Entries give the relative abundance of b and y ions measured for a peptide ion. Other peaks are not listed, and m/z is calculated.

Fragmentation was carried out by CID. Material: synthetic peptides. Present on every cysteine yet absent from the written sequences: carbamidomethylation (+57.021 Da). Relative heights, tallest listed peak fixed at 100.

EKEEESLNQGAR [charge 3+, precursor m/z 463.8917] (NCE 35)
picco 175.119: 7 "y1"
picco 216.122: 5 "y4 2+"
picco 246.156: 5 "y2"
picco 273.143: 34 "y5 2+"
picco 303.178: 54 "y3"
picco 329.685: 15 "y6 2+"
picco 366.656: 2 "b6 2+"
picco 373.201: 21 "y7 2+"
picco 387.187: 2 "b3"
picco 423.198: 16 "b7 2+"
picco 431.236: 41 "y4"
picco 437.723: 8 "y8 2+"
picco 480.219: 13 "b8 2+"
picco 516.230: 3 "b4"
picco 544.249: 18 "b9 2+"
picco 545.279: 100 "y5"
picco 566.765: 5 "y10 2+"
picco 572.759: 3 "b10 2+"
picco 608.278: 3 "b11 2+"
picco 645.273: 7 "b5"
picco 658.363: 5 "y6"
picco 732.305: 7 "b6"
picco 745.395: 2 "y7"
picco 845.389: 8 "b7"
picco 959.432: 2 "b8"

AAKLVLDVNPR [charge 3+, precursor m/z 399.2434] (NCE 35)
picco 143.081: 6 "b2"
picco 175.119: 2 "y1"
picco 193.611: 4 "y3 2+"
picco 242.168: 3 "b5 2+"
picco 243.145: 20 "y4 2+"
picco 271.176: 3 "b3"
picco 272.172: 53 "y2"
picco 298.710: 38 "b6 2+"
picco 300.659: 20 "y5 2+"
picco 356.224: 54 "b7 2+"
picco 357.201: 30 "y6 2+"
picco 384.261: 9 "b4"
picco 386.215: 100 "y3"
picco 405.758: 8 "b8 2+"
picco 406.735: 1 "y7 2+"
picco 463.277: 20 "y8 2+"
picco 483.329: 41 "b5"
picco 485.283: 38 "y4"
picco 527.324: 32 "y9 2+"
picco 562.843: 10 "y10 2+"
picco 596.413: 23 "b6"
picco 600.310: 47 "y5"
picco 711.440: 40 "b7"
picco 713.394: 5 "y6"
picco 810.508: 4 "b8"

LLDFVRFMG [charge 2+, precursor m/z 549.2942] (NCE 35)
picco 207.080: 5 "y2"
picco 227.175: 22 "b2"
picco 342.202: 19 "b3"
picco 354.148: 7 "y3"
picco 372.724: 1 "b6 2+"
picco 436.210: 6 "y7 2+"
picco 446.258: 10 "b7 2+"
picco 489.271: 14 "b4"
picco 492.752: 6 "y8 2+"
picco 510.249: 24 "y4"
picco 511.778: 96 "b8 2+"
picco 588.339: 8 "b5"
picco 609.318: 27 "y5"
picco 744.440: 14 "b6"
picco 756.386: 24 "y6"
picco 871.413: 100 "y7"
picco 891.509: 18 "b7"
picco 984.497: 3 "y8"